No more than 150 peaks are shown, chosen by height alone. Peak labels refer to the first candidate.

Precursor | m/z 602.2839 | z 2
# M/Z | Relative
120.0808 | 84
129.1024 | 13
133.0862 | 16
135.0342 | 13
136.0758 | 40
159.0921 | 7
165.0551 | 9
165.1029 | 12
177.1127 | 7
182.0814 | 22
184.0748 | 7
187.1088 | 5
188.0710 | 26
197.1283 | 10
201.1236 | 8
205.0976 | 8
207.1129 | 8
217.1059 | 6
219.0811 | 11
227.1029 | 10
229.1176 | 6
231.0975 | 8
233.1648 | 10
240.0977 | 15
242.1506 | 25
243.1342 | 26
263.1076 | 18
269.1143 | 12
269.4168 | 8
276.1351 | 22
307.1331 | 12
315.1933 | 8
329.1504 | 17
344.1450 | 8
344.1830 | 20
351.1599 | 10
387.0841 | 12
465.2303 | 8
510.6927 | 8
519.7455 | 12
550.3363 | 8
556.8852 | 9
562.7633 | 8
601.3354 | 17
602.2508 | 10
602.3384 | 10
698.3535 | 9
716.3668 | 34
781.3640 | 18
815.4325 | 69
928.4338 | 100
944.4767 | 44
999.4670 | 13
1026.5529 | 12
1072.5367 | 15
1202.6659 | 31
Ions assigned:
y1 +W 205.0976
y6 781.3640
b2 +FQ 276.1351
b7 928.4338
b8 +A 999.4670
y8-H2O²⁺ 519.7455
Imm-F 120.0808
Imm-Y 136.0758
Imm-W 159.0921
Candidate peptides:
#1 FQFGREYAW: 98%
Monoisotopic mass: 1202.5509 Da; Share of listed intensity explained: 31%; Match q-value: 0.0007; Observed mass: 1202.553 Da

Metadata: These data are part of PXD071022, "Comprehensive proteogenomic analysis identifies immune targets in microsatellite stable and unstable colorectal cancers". The origin of the sample is Homo sapiens. Conditions of this sample: material: primary tumor tissue (colon); clinical group: colorectal adenocarcinoma; extract: HLA class I peptides (W6/32 immunoprecipitation). The peptides were not produced by a protease digestion step. Instrument | Orbitrap Ascend.